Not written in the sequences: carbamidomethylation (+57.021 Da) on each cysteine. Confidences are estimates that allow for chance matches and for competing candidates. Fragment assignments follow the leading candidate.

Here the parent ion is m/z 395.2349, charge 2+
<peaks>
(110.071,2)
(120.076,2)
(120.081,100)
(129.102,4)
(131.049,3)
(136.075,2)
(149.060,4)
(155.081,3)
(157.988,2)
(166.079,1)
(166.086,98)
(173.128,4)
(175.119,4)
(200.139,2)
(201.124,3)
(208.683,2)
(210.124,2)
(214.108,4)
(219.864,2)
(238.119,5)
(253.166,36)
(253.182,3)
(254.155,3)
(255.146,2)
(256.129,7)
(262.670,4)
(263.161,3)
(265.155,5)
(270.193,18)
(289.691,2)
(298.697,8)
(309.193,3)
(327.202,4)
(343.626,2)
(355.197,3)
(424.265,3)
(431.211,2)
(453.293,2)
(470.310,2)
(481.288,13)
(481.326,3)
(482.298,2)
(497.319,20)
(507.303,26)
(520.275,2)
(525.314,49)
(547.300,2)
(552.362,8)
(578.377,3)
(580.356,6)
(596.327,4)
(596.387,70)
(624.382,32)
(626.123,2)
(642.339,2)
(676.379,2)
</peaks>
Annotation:
y1	166.086
y2	265.155
y5	520.275
y6	676.379
b2	270.193
b4	424.265
b5	525.314
b5^2	263.161
b6	624.382
b2-NH3	253.166
b5-H2O	507.303
b5-H2O^2	254.155
a5	497.319
a6	596.387
int(PG)	155.081
int(TV-CO)	173.128
int(TV)	201.124
int(PGT-H2O)	238.119
int(PGT)	256.129
int(PGTV)	355.197
F immonium	120.081
Top candidate: LRPGTVF [high]
Modified residues: none
Molecular formula: C37H60N10O9
Theoretical neutral mass: 788.4545 Da
Error: +1.0 ppm
Share of listed intensity explained: 81%
Bond coverage: 5 of 6
Termini: one end was not made by the enzyme
Residues the ladder does not order: P3-G4

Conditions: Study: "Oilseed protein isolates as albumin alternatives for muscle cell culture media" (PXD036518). The proteins underwent trypsin digestion. Instrument: Orbitrap Exploris 480, HCD.